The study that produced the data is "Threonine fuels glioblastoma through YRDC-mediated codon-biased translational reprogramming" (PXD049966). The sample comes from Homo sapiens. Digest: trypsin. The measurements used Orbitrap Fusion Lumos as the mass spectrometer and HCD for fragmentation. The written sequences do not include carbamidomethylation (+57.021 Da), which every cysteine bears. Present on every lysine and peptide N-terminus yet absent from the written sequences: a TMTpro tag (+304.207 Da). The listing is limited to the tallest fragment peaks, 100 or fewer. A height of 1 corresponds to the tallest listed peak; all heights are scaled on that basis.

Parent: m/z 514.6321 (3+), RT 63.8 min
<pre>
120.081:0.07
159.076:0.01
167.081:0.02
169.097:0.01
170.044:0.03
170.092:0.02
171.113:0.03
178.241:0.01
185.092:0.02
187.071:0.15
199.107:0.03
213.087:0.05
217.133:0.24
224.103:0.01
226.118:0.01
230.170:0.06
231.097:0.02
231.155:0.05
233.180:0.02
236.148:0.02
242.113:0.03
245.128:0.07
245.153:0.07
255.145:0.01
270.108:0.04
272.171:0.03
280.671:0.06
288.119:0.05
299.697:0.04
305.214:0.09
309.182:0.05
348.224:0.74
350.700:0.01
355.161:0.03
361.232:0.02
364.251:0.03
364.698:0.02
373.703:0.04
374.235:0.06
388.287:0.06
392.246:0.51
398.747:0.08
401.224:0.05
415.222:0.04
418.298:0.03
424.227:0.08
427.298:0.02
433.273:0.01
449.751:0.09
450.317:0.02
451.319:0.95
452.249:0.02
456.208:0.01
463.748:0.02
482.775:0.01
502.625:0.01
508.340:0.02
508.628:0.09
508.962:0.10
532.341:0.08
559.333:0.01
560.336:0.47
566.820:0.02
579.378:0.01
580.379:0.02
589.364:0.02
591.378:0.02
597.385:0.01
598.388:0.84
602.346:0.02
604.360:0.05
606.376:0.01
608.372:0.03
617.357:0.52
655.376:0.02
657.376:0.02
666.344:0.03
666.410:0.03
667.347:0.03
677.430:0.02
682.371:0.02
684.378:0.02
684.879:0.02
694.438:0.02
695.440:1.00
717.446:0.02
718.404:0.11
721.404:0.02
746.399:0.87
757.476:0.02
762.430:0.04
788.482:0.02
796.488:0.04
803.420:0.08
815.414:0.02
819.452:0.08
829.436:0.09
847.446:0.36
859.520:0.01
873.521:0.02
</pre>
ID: SPAGETPFK
Confidence: confident, 99%
Mods: only the fixed ones
Calculated monoisotopic mass: 1540.8746 Da
Mass error: -0.1 ppm
Share of listed intensity explained: 82%
Precursor neutral mass: 1540.874 Da
Residues whose order the peaks leave open: P2-A3
Interpreted peaks: [(120.08, "F immonium"), (159.08, "int(GE-CO)"), (169.10, "int(PA)"), (171.11, "int(TP-CO)"), (187.07, "int(GE)"), (199.11, "int(TP)"), (213.09, "int(ET-H2O)"), (217.13, "int(PF-CO)"), (226.12, "int(PAG)"), (231.10, "int(ET)"), (245.13, "int(PF)"), (270.11, "int(GET-H2O)"), (288.12, "int(GET)"), (299.70, "y2^2+"), (305.21, "cleaved tag"), (348.22, "y3^2+"), (355.16, "int(PAGE)"), (364.25, "a1"), (392.25, "b1"), (398.75, "y4^2+"), (451.32, "y1"), (456.21, "int(PAGET)"), (482.78, "y6-H2O^2+"), (508.63, "parent-H2O^3+"), (508.96, "parent-H2O^3+ isotope"), (532.34, "a3"), (560.34, "b3"), (566.82, "y8-H2O^2+"), (580.38, "y2-H2O"), (589.36, "a4"), (598.39, "y2"), (617.36, "b4"), (677.43, "y3-H2O"), (695.44, "y3"), (718.40, "a5"), (746.40, "b5"), (796.49, "y4"), (819.45, "a6"), (829.44, "b6-H2O"), (847.45, "b6")]